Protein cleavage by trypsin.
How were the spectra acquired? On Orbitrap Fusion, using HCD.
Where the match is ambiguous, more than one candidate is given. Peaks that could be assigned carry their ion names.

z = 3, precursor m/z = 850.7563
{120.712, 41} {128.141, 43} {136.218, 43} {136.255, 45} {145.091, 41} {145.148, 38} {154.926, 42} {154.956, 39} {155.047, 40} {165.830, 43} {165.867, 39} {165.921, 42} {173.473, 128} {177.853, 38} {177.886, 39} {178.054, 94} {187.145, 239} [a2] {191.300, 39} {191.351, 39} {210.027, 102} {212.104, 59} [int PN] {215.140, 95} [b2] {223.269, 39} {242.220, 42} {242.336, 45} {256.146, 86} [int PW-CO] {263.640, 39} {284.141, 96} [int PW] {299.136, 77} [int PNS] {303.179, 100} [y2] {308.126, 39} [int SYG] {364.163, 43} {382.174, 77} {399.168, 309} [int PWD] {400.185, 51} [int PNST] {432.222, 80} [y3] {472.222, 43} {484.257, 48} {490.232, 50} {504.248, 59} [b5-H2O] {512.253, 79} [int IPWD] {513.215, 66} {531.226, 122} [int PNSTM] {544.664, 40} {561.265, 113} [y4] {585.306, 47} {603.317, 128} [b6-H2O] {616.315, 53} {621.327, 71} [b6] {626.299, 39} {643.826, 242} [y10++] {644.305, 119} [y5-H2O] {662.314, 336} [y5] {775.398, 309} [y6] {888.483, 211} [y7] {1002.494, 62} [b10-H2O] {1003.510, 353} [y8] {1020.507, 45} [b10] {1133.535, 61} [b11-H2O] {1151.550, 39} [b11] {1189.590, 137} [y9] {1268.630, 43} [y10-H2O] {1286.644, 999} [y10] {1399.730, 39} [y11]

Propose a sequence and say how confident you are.
TISYGVPNSTMIPWDILTEEQR (confidence 99%)

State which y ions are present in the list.
y2, y3, y4, y5, y6, y7, y8, y9, y10 and y11.

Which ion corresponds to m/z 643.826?
The ion at m/z 643.826 is y10++, corresponding to the last 10 residues (PWDILTEEQR), charge 2+.

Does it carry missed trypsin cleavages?
There are none.

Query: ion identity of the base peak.
The ion y10 gives the peak at m/z 1286.644; it corresponds to the last 10 residues (PWDILTEEQR), charge 1+.